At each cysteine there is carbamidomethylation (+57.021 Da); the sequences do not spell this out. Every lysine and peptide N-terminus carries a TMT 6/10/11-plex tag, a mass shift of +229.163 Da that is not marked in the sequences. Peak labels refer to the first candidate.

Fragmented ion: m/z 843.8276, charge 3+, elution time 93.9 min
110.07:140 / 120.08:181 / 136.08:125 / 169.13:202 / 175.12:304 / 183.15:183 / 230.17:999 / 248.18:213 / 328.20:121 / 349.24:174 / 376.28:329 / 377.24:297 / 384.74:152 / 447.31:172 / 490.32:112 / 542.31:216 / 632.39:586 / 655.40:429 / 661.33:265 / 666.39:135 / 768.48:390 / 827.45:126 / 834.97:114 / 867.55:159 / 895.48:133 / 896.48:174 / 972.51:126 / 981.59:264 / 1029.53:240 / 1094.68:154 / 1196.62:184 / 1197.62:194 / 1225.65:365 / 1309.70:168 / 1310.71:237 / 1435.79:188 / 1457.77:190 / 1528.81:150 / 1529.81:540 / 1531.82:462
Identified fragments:
175.12	y1
661.33	y6
972.51	y9
1029.53	y10
1225.65	y12
1435.79	y14
542.31	b3
655.40	b4
768.48	b5
867.55	b6
981.59	b7
1094.68	b8
230.17	whole tag
Best match: SPQLLVNLPIPVGPLTPSSNTR
Assignment confidence: high
Calculated monoisotopic mass: 2528.4529 Da
Intensity explained: 41%
From protein: DUF3370 domain-containing protein (Synpcc7942_1482, Q31N57)
Position in protein: 228-249
Organism: Synechococcus elongatus
Residues whose order the peaks leave open: S1-Q3, P9-I10, P11-V12, P14-T16, P17-T21

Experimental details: Organism: Synechococcus elongatus PCC 7942 = FACHB-805. Experimental condition: strain: PCC 7942; method: TMT labelling, nanoLC-MS/MS Q Exactive HF-X, HCD DDA; mixed conditions: uninduced, 2 h induced, 4 h induced degron system (3 replicates each). Digestion of the proteins employed trypsin.